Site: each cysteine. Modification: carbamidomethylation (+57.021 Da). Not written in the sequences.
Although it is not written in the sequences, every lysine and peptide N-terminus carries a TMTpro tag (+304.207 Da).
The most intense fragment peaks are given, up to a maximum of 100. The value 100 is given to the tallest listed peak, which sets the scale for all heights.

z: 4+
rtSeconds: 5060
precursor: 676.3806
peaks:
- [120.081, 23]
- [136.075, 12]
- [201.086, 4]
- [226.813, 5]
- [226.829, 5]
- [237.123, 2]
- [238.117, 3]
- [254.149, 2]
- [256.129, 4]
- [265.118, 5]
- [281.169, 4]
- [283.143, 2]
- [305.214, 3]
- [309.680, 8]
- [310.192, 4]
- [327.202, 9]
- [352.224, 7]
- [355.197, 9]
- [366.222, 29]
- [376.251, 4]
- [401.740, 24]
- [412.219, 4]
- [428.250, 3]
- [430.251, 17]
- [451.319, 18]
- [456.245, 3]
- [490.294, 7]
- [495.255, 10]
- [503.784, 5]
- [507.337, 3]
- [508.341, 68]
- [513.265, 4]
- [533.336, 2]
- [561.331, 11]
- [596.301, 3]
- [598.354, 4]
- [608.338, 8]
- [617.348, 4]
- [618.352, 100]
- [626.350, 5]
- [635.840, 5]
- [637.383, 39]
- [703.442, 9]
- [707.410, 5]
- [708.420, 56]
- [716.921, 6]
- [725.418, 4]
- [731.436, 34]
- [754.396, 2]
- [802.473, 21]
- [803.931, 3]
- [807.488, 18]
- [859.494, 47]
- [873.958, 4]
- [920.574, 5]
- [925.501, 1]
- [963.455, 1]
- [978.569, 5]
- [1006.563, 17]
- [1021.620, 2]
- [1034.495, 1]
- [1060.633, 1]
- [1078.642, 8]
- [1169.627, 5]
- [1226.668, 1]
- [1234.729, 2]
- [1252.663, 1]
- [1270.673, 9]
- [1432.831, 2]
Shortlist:
1) AGGAGIAGFYTPTGVGTLVAEGK (prob. 99%)
PTMs: only the fixed ones
Calculated monoisotopic mass: 2701.4936 Da
Precursor mass error: -0.1 ppm
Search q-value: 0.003
Protein: 3-oxoacid CoA-transferase subunit A (Bd2096, Q6MLB8)
Position in protein: 110-132
Neutral mass: 2701.493 Da
Interpreted peaks: y1 451.319, y2 508.341, y3 637.383, y4 708.420, y5 807.488, y6 920.574, y7 1021.620, y8 1078.642, y10 1234.729, y12 1432.831, y12++ 716.921, b1 376.251, b3 490.294, b4 561.331, b5 618.352, b6 731.436, b7 802.473, b8 859.494, b9 1006.563, b10 1169.627, b11 1270.673, y3-H2O++ 310.192, y8-H2O 1060.633, b11-H2O 1252.663, a4 533.336, a6 703.442, a9 978.569, internal-AE 201.086, internal-YT-CO 237.123, internal-PTG-H2O 238.117, internal-PTG 256.129, internal-YT 265.118, internal-PTGV 355.197, internal-PTGVG 412.219, internal-PTGVGT 513.265, immonium F 120.081, immonium Y 136.075, intact tag 305.214

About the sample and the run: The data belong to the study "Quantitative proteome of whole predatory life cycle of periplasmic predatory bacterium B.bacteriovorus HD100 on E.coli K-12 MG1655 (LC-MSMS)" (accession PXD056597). The material is from Bdellovibrio bacteriovorus HD100. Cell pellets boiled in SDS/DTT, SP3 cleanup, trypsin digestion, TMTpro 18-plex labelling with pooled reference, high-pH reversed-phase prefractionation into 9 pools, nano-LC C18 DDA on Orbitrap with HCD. Sample conditions: strain: HD100 and K-12 MG1655; material: cell pellet; genotype: wild type; medium: Ca/HEPES buffer. The protease used was trypsin. These spectra were measured on Orbitrap Fusion Lumos.